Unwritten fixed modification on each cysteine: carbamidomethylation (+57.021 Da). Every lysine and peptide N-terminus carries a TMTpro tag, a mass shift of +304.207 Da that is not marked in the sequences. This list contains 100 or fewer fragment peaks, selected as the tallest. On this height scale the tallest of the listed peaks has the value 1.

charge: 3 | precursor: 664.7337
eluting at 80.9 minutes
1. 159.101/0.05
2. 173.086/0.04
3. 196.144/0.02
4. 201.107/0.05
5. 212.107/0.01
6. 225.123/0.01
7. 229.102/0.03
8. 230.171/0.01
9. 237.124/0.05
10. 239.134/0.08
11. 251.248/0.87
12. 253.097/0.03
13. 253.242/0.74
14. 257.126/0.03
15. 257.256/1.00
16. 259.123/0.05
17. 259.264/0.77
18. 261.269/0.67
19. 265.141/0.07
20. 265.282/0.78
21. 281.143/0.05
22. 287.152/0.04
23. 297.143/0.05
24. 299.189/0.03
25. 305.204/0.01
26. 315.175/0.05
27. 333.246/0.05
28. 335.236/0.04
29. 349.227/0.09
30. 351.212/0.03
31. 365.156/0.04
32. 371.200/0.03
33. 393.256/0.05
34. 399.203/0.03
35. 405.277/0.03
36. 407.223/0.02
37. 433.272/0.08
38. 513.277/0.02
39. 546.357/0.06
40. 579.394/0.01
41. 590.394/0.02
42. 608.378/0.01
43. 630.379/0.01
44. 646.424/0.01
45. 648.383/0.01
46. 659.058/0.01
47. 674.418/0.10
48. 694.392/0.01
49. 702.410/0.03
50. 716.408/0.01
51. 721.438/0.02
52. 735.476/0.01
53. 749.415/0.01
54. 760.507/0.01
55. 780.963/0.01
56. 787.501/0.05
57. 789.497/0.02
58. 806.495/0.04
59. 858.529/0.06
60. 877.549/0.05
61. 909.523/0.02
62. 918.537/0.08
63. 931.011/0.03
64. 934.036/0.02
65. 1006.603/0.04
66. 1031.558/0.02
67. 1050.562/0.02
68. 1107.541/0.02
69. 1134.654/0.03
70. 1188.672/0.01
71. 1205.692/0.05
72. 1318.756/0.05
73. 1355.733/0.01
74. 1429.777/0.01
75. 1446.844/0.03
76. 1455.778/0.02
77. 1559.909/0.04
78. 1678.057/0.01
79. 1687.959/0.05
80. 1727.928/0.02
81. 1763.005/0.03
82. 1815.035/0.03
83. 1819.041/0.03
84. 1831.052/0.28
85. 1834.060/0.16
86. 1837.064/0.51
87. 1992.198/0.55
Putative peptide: QLQLAQEAAQKR (good, 90%)
Mods: only the fixed ones; Calculated mass: 1991.1773 Da; Precursor error: +1.0 ppm; Bonds covered: 9 of 11; Observed mass: 1991.179 Da
Ions assigned:
405.277 a1
433.272 b1
546.357 b2
590.394 y2-NH3
646.424 a3
659.058 p-NH3³⁺
674.418 b3
735.476 y3
787.501 b4
789.497 y4-NH3
858.529 b5
877.549 y5
909.523 b11²⁺
1006.603 y6
1134.654 y7
1188.672 y8-NH3
1205.692 y8
1318.756 y9
1446.844 y10
1559.909 y11

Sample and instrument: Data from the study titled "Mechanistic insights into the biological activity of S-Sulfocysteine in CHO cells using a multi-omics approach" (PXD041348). Organism(s): Cricetulus griseus. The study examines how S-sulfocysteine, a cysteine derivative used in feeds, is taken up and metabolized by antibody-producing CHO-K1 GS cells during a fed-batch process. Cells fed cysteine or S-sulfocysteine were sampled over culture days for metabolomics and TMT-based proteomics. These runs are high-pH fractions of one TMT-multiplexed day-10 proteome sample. Experimental condition: run type: fraction series; strain: CHO-K1 GS; material: cells; extract: tryptic peptides, high pH reversed-phase fraction; fraction: fraction 3. Enzyme: trypsin. Mass spectrometer used: timsTOF Pro.